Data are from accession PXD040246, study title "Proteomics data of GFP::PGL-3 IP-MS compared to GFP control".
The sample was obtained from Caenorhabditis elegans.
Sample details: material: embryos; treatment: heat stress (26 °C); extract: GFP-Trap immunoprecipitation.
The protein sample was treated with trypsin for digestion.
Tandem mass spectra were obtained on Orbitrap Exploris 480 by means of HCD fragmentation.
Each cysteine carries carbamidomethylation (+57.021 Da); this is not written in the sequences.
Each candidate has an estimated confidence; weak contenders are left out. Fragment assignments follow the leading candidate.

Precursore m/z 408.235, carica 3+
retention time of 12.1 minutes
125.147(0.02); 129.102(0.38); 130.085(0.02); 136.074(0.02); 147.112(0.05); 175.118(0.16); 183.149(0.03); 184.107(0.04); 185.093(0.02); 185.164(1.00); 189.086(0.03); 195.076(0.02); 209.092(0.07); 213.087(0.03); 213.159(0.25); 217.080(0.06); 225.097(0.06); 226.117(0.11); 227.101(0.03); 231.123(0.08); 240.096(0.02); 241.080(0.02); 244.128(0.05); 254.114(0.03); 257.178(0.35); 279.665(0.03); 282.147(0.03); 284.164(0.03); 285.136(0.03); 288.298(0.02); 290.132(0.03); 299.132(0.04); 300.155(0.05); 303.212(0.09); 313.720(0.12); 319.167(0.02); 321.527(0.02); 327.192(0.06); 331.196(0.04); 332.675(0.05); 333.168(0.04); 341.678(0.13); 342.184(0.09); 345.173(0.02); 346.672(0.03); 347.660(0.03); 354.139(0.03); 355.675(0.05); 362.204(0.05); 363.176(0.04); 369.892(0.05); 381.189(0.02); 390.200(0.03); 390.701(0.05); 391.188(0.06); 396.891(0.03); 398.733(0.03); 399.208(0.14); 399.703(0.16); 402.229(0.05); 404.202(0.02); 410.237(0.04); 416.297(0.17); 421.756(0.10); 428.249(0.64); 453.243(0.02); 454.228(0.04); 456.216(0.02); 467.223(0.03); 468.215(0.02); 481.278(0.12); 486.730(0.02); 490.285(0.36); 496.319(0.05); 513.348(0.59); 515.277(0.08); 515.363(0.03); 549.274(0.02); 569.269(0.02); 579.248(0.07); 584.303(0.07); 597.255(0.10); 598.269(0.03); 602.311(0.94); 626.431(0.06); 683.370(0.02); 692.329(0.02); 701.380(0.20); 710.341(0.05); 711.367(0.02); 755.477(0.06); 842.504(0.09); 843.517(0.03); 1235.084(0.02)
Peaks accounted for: y1 at 175.118, y2 at 303.212, y3 at 416.297, y4 at 513.348, y4(2+) at 257.178, y5 at 626.431, y5(2+) at 313.720, y6 at 755.477, y7 at 842.504, y7(2+) at 421.756, y8(2+) at 490.285, y8(3+) at 327.192, y9(3+) at 369.892, b2 at 244.128, b3 at 381.189, b4 at 468.215, b5 at 597.255, b5(2+) at 299.132, b6 at 710.341, b6(2+) at 355.675, b7(2+) at 404.202, y4-NH3 at 496.319, y8-H2O(2+) at 481.278, b2-H2O at 226.117, b2-NH3 at 227.101, b3-H2O at 363.176, b5-H2O at 579.248, b6-H2O at 692.329, b6-H2O(2+) at 346.672, a5 at 569.269, prec-H2O(3+) at 402.229, int(HSE) at 354.139, int(HSEL) at 467.223
Best match: DKHSELPLKR
Confidence in the match: very high
Theoretical neutral mass: 1221.6830 Da
Share of listed intensity explained: 36%
Protein match: UDP-Glucose Glycoprotein glucosylTransferase (uggt-1, Q9GPA0)
Location: 984-993